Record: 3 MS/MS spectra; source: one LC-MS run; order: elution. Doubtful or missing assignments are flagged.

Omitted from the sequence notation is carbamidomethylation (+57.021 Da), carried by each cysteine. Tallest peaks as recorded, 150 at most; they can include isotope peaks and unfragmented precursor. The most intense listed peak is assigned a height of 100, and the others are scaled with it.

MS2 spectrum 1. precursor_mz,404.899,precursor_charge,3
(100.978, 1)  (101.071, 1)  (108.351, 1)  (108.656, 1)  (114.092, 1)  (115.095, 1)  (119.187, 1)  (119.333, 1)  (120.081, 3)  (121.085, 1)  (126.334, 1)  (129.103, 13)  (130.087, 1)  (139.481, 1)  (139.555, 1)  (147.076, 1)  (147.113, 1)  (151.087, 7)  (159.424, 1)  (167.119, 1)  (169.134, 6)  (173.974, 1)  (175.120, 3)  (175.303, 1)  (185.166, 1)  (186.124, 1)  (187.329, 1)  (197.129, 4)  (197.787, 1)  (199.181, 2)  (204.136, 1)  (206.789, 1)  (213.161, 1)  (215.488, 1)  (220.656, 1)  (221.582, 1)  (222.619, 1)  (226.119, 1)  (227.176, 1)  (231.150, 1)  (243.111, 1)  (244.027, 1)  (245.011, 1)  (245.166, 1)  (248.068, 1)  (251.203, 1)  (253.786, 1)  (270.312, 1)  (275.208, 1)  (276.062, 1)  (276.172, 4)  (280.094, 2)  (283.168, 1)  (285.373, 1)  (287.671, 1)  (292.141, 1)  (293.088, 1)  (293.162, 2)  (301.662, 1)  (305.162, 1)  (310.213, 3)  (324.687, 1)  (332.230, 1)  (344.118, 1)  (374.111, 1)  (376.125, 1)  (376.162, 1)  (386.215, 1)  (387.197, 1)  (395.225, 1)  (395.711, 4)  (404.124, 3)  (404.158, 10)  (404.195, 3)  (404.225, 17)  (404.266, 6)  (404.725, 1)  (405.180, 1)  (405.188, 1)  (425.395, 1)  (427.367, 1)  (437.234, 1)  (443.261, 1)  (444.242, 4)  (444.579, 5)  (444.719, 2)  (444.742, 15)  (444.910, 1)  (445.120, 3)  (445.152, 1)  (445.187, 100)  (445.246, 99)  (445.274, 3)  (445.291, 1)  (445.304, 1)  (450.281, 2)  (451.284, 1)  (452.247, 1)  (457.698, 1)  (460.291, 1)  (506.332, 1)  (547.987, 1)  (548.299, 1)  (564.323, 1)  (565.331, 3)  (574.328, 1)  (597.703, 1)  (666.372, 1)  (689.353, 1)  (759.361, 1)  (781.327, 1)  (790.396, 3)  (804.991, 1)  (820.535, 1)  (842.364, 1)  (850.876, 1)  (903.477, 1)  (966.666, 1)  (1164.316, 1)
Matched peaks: y1 = 147.113; y2 = 275.208; y3 = 332.230; y4 = 460.291; y5 = 574.328; y5^2+ = 287.671; y6 = 689.353; y7 = 790.396; y7^2+ = 395.711; y8 = 903.477; y8^2+ = 452.247; b2 = 197.129; b3 = 310.213; y1-H2O = 129.103; y1-NH3 = 130.087; y4-NH3 = 443.261; y7-NH3^2+ = 387.197; b5-H2O = 506.332; a2 = 169.134; immonium Q = 101.071
First choice: PVLLTDNQGKK, 85%
Backbone bonds with an ion: 9 of 10
Specificity: one end was not made by the enzyme

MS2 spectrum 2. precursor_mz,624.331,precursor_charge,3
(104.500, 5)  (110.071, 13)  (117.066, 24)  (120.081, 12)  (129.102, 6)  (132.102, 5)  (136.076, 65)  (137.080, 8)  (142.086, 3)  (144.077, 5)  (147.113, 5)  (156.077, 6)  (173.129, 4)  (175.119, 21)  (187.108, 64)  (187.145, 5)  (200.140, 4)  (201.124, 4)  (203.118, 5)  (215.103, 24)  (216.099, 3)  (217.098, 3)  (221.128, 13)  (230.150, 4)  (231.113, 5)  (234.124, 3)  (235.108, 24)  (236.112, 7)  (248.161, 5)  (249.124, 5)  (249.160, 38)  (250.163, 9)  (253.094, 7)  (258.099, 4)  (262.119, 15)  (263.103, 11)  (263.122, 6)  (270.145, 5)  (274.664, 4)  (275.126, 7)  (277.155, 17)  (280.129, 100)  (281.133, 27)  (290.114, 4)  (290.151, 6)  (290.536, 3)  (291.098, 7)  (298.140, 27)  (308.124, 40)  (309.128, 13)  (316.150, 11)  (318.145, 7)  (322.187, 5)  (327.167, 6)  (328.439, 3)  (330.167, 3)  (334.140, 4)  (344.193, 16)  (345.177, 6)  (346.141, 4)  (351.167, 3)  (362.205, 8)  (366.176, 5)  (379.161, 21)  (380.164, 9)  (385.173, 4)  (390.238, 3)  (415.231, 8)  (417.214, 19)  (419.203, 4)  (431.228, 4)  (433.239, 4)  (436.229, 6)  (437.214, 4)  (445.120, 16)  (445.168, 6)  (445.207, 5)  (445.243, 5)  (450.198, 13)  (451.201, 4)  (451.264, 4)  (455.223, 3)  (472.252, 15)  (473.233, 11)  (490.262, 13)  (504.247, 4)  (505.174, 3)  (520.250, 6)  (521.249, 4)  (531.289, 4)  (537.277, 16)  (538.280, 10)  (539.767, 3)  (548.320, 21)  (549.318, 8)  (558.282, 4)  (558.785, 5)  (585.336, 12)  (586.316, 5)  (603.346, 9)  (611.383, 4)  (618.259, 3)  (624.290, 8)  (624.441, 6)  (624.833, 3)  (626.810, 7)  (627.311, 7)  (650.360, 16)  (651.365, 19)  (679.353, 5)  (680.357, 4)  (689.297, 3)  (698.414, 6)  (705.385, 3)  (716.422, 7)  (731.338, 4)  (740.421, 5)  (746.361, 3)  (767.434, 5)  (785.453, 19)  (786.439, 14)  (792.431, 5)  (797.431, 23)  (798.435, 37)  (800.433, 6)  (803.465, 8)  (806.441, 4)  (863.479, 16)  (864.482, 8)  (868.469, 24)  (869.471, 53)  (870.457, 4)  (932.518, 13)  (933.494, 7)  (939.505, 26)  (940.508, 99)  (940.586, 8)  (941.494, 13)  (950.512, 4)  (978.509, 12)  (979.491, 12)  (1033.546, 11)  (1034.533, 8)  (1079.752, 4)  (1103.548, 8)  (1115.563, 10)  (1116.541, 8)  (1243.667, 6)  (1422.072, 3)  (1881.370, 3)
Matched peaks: y1 = 175.119; y3 = 451.264; y4 = 548.320; y4^2+ = 274.664; y5 = 679.353; y6 = 792.431; y7 = 863.479; y8 = 978.509; y9 = 1115.563; y9^2+ = 558.282; y10^2+ = 626.810; b2 = 277.155; b3 = 390.238; b8^2+ = 504.247; b9^2+ = 539.767; y4-NH3 = 531.289; a2 = 249.160; immonium H = 110.071; immonium Y = 136.076; immonium Y isotope = 137.080; a2 isotope = 250.163; y4 isotope = 549.318; y9^2+ isotope = 558.785; y10^2+ isotope = 627.311; y5 isotope = 680.357; y7 isotope = 864.482
First choice: LYILDHHDALMPYLR picked at isotope +1, 98%
Backbone bonds with an ion: 11 of 14

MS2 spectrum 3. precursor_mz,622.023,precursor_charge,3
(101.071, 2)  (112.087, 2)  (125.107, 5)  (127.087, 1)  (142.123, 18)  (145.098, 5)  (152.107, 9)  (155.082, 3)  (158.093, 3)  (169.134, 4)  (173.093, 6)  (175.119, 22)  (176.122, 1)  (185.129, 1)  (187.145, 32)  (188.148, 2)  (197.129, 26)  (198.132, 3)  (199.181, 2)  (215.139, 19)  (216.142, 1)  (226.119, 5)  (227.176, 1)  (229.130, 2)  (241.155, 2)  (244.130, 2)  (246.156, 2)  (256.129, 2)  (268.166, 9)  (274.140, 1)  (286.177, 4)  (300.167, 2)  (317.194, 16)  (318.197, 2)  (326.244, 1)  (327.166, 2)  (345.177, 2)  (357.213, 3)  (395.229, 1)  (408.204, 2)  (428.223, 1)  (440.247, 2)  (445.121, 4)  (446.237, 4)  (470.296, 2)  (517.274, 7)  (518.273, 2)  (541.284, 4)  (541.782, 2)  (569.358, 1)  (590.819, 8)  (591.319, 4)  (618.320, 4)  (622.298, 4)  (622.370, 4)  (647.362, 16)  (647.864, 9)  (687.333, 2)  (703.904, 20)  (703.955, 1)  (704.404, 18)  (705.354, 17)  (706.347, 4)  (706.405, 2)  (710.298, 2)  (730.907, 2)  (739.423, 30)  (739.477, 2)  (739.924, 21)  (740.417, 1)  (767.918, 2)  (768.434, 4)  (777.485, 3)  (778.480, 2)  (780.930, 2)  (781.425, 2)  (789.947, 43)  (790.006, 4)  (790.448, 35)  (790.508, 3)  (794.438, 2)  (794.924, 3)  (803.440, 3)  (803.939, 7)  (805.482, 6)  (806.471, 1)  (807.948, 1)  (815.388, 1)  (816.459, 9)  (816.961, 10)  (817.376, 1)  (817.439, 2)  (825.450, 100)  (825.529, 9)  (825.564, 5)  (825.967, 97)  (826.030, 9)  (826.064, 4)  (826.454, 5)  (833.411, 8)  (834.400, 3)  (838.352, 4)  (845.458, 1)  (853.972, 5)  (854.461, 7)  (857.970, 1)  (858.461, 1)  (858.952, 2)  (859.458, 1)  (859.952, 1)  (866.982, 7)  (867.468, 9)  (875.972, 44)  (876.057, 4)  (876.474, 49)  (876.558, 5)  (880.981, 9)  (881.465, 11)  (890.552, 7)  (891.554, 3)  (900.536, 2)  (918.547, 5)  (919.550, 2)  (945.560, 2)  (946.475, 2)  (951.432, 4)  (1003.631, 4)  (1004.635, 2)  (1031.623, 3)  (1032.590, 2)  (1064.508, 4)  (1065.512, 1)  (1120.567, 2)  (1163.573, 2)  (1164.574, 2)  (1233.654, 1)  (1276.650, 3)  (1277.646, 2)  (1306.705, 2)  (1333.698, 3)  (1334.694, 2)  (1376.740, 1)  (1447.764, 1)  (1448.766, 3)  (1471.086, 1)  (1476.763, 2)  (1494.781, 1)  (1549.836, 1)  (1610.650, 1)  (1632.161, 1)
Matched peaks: -
First choice: unassigned

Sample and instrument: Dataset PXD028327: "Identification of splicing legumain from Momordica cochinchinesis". The sample was taken from Momordica cochinchinensis. Recorded for this sample: material: seed; extract: purified legumain fraction, SDS-PAGE gel band. Proteins were cut into peptides with trypsin. The measurements used LTQ Orbitrap Elite as the mass spectrometer and HCD for fragmentation.